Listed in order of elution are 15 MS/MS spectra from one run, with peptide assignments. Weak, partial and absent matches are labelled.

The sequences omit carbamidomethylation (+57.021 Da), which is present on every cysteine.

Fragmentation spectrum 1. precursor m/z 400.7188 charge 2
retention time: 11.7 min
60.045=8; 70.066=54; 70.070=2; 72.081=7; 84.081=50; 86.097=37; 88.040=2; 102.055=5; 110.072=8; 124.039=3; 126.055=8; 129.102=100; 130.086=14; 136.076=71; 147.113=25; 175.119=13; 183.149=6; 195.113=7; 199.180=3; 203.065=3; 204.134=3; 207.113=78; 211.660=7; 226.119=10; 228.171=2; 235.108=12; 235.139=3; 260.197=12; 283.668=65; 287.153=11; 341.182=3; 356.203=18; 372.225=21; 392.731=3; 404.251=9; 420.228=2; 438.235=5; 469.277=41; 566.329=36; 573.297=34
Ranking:
* AYPPPQK	50%
Explained peaks:
imm(P): 70.066
imm(K-NH3): 84.081
y1-H2O: 129.102
y1-NH3: 130.086
imm(Y): 136.076
y1: 147.113
internal PP: 195.113
a2: 207.113
internal PQ: 226.119
b2: 235.108
y4^2+: 235.139
y5^2+: 283.668
y3: 372.225
y4: 469.277
y5: 566.329

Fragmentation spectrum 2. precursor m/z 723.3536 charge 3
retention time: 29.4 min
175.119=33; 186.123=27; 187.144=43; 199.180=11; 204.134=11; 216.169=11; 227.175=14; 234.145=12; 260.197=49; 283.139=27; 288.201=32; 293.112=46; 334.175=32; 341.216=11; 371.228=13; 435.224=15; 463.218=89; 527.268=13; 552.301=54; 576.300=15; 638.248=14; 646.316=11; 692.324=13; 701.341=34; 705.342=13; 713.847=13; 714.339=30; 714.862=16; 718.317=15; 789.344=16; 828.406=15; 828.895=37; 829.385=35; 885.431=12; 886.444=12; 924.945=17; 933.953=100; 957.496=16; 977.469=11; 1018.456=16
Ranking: none found

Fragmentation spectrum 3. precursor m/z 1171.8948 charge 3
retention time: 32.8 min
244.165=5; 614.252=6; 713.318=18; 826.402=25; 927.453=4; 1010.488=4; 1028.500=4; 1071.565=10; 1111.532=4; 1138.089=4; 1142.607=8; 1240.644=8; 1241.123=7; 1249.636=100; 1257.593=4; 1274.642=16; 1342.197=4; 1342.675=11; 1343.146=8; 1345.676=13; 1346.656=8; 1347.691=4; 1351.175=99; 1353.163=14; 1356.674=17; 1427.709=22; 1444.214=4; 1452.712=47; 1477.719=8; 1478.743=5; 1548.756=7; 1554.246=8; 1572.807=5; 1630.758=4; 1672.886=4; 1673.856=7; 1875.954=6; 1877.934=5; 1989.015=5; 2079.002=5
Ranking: unidentified

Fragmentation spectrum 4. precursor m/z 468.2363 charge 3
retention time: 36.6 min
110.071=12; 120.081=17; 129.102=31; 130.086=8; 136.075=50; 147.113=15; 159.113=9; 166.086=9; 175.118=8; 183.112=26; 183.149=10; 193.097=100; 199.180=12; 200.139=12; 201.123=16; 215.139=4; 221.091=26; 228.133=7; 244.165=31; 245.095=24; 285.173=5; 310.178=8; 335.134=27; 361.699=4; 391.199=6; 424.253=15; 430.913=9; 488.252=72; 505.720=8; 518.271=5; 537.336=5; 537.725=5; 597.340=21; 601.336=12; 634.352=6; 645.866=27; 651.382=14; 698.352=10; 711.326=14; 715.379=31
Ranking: unassigned

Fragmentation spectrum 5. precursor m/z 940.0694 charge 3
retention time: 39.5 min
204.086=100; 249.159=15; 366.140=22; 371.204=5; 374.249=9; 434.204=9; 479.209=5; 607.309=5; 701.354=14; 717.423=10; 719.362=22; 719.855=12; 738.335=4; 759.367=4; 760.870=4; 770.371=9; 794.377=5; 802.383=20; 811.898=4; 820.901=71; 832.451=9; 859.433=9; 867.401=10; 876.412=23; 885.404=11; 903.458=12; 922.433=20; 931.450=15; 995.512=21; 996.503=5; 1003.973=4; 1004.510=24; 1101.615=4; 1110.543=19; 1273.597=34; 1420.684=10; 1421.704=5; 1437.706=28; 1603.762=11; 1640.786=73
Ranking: unassigned

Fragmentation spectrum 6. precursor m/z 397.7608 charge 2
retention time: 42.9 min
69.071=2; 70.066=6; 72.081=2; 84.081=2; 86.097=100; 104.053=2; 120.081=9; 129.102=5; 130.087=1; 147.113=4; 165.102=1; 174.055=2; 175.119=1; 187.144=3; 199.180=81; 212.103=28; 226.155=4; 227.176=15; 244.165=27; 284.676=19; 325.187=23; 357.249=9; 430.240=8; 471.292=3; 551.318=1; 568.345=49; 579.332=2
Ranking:
* IIPNLPK	90%
Calculated monoisotopic mass: 793.5062 Da
Source protein: Dipeptidyl peptidase 3 (100117644, A0A7M7H393)
Protein's organism: Nasonia vitripennis
Explained peaks:
imm(P): 70.066
imm(K-NH3): 84.081
imm(L/I): 86.097
y1-H2O: 129.102
y1-NH3: 130.087
y1: 147.113
a2: 199.180
internal PN: 212.103
y2-H2O: 226.155
b2: 227.176
y2: 244.165
y5^2+: 284.676
internal IPN: 325.187
y3: 357.249
y4: 471.292
y5-NH3: 551.318
y5: 568.345

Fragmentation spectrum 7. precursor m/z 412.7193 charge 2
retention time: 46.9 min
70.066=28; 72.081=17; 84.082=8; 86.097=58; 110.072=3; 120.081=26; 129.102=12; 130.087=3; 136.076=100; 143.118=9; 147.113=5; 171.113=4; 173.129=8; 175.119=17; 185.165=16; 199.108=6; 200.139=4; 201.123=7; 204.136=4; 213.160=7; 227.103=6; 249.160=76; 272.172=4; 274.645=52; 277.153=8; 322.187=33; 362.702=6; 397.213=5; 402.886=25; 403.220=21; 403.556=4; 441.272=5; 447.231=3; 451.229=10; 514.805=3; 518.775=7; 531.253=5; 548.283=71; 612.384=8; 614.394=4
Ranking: none found

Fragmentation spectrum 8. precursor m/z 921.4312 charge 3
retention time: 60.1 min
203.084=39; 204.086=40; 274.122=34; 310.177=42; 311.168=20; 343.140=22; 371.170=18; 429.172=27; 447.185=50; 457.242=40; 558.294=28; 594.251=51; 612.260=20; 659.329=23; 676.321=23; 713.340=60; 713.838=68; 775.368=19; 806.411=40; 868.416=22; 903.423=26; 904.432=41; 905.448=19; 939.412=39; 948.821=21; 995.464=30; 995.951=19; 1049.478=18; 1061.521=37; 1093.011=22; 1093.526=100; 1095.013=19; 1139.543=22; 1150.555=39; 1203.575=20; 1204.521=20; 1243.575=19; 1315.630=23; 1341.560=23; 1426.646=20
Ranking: unidentified

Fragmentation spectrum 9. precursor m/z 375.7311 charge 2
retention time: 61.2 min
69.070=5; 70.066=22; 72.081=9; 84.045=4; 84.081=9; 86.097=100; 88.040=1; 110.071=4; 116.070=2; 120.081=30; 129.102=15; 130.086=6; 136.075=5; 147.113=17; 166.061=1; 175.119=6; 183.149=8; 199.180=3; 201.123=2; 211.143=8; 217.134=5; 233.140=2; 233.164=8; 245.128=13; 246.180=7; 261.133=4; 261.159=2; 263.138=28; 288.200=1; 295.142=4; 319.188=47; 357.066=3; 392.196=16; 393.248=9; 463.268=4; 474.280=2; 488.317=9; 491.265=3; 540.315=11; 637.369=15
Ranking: no confident match

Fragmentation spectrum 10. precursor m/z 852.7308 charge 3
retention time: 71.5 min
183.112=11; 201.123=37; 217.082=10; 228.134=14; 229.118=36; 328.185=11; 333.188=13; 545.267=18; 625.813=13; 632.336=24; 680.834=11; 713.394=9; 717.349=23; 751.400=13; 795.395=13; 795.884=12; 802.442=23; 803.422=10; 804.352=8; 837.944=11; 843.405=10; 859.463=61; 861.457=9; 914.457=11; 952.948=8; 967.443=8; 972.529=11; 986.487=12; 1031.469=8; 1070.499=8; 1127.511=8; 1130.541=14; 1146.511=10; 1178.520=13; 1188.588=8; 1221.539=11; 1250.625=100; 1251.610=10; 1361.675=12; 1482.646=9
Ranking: unassigned

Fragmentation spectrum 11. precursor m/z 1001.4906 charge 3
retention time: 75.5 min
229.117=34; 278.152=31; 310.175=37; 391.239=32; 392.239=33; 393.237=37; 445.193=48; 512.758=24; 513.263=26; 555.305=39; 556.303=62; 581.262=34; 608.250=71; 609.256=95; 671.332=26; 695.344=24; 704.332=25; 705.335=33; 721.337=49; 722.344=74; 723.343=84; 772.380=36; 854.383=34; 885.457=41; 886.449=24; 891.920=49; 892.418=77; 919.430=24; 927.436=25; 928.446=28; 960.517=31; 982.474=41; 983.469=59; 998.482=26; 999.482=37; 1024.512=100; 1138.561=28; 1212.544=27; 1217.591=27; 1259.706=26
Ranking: no reliable match

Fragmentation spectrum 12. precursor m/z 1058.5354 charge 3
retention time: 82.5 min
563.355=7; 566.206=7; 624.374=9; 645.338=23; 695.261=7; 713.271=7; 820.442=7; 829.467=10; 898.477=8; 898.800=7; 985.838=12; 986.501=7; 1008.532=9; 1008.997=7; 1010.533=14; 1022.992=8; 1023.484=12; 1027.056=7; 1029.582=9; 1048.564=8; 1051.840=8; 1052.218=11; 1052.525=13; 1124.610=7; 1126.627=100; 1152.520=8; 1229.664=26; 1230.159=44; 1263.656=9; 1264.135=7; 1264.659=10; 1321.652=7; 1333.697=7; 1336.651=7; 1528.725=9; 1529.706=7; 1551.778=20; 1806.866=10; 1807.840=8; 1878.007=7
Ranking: none found

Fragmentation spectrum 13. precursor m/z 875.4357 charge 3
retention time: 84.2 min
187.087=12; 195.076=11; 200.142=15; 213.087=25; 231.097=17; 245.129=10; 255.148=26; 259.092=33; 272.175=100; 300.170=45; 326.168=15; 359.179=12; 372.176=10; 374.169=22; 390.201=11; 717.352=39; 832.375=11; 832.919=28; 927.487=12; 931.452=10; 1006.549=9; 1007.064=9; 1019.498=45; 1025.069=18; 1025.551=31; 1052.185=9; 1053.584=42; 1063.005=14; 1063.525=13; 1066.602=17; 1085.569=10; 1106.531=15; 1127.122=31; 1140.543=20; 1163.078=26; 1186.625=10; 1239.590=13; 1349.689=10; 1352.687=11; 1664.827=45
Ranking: no confident match

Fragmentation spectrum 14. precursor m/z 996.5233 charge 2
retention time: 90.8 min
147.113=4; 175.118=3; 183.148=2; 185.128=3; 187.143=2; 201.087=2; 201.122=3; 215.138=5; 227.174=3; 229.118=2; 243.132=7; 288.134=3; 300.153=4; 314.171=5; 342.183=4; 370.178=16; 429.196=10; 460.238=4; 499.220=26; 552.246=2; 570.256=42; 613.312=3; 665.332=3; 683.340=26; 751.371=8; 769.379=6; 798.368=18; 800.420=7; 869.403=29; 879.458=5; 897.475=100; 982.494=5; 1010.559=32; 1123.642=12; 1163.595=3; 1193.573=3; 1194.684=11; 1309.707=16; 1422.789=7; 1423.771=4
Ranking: none found

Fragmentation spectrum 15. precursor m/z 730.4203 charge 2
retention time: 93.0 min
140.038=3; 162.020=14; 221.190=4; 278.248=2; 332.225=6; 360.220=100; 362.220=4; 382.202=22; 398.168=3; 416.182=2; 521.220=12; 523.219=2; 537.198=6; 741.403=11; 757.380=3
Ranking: not identified

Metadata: The sample was prepared from Nasonia vitripennis. Protein digestion was performed with trypsin. Acquisition instrument: Q Exactive HF.